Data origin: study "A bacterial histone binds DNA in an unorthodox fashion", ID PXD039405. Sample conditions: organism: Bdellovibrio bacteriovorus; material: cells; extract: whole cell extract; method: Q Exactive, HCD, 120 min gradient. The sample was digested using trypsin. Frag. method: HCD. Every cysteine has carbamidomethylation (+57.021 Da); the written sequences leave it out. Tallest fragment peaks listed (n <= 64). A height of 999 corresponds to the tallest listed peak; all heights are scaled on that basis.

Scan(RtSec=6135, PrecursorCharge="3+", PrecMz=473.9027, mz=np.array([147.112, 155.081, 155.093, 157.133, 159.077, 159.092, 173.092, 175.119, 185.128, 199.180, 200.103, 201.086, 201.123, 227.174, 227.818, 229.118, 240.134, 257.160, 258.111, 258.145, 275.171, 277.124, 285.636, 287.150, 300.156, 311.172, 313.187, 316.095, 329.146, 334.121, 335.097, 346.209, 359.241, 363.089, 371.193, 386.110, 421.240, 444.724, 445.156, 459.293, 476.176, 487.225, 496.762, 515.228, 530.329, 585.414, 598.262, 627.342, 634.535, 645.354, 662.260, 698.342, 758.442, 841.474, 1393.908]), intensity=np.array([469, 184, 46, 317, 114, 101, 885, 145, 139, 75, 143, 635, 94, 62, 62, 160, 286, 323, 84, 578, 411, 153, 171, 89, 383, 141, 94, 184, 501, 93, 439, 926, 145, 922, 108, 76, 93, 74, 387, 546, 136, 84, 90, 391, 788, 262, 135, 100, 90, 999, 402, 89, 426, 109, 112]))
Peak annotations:
- y1, 147.112
- internal AL-CO, 157.133
- imm W, 159.092
- a2, 173.092
- internal AL, 185.128
- internal AQ, 200.103
- b2, 201.086
- internal LD-CO, 201.123
- internal LD, 229.118
- y2-H2O, 257.160
- y2-NH3, 258.145
- y2, 275.171
- internal LDA, 300.156
- internal LAQ, 313.187
- b3, 329.146
- internal WM[Oxidation], 334.121
- y3, 346.209
- internal DALA, 371.193
- y8-NH3 2+, 444.724
- y4, 459.293
- b4, 515.228
- y5, 530.329
- b5-CH4SO, 598.262
- y6-H2O, 627.342
- y6, 645.354
- b5, 662.260
- y7, 758.442
- y8-CH4SO, 841.474
Peptide call: AEQWM[Oxidation]LDALAQK
Conf.: 50%
Other candidates: AEQWM[Oxidation]IDALAQK, 50%
The sequence fits with Ile and with Leu.